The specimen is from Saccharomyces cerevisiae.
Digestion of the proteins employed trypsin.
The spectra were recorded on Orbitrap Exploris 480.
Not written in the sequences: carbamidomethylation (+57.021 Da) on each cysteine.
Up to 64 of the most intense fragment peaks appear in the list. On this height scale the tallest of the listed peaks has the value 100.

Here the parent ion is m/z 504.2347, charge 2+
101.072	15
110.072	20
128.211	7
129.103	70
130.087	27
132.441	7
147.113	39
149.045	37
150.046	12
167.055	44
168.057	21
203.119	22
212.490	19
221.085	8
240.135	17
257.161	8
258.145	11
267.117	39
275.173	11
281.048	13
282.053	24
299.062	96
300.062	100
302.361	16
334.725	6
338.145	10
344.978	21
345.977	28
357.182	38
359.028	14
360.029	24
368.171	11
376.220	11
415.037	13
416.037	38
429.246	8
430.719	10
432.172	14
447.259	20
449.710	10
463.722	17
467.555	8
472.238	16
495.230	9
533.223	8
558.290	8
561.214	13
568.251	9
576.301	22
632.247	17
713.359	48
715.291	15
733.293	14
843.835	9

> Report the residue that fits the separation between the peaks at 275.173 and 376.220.
Observed difference: 101.047. Matching residue: threonine (T). Residue mass: 101.048.

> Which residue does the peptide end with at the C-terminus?
Lysine, i.e. K.

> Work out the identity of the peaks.
147.113 y1 | 275.173 y2 | 376.220 y3 | 447.259 y4 | 576.301 y5 | 713.359 y6 | 357.182 y6(2+) | 430.719 y7(2+) | 432.172 b3 | 561.214 b4 | 632.247 b5 | 733.293 b6 | 129.103 y1-H2O | 130.087 y1-NH3 | 257.161 y2-H2O | 258.145 y2-NH3 | 429.246 y4-H2O | 558.290 y5-H2O | 368.171 b3-CH4SO | 568.251 b5-CH4SO | 715.291 b6-H2O | 267.117 a2 | 533.223 a4 | 472.238 precursor-CH4SO(2+) | 495.230 precursor-H2O(2+) | 338.145 internal HEA | 101.072 immonium Q | 110.072 immonium H

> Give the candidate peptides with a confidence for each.
1. M[Oxidation]FHEATQK - 99%

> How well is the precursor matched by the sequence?
theoretical_mz=504.2344; error=+0.6 ppm.

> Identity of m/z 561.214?
m/z 561.214 = b4; the first 4 residues (MFHE), charge 1+.

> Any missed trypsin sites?
Zero.